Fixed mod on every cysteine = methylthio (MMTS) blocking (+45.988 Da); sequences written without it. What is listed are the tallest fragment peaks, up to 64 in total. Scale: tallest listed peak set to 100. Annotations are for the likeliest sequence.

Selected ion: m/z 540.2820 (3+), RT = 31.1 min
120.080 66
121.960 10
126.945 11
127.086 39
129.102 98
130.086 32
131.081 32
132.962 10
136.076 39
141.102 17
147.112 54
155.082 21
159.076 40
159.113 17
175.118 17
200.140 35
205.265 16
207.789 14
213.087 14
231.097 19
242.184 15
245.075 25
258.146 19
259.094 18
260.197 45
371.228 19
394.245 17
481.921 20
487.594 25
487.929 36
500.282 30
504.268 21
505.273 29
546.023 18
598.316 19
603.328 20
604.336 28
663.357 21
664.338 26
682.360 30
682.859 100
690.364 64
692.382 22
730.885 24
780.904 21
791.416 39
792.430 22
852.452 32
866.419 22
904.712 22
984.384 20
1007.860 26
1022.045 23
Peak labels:
mz,ion
129.102,y1-H2O
120.080,imm. F
690.364,y6
147.112,y1
260.197,y2
159.076,b2
791.416,y7
487.929,y13³⁺ M+1
131.081,a2
130.086,y1-NH3
682.360,y12²⁺
664.338,b7-NH3
487.594,y13³⁺
730.885,y13²⁺
663.357,b7-H2O
504.268,y4
603.328,y5
598.316,y10²⁺
371.228,y3-H2O
394.245,int. PPAK
Potential peptides:
* TGPPAKEFTSVDEIK [99%]
Modified residues: none; Molecular formula: C72H115N17O25; Precursor mass error: -0.5 ppm; Intensity explained: 48%; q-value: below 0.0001; Protein's organism: Diaphorina citri; Order not fixed by the main ion series: T1-G2, P4-A5, K6-F8, D12-E13

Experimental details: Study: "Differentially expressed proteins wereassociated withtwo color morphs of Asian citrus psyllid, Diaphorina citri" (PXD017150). The sample analysed here came from Diaphorina citri. Cleaved with trypsin. Spectra from Q Exactive.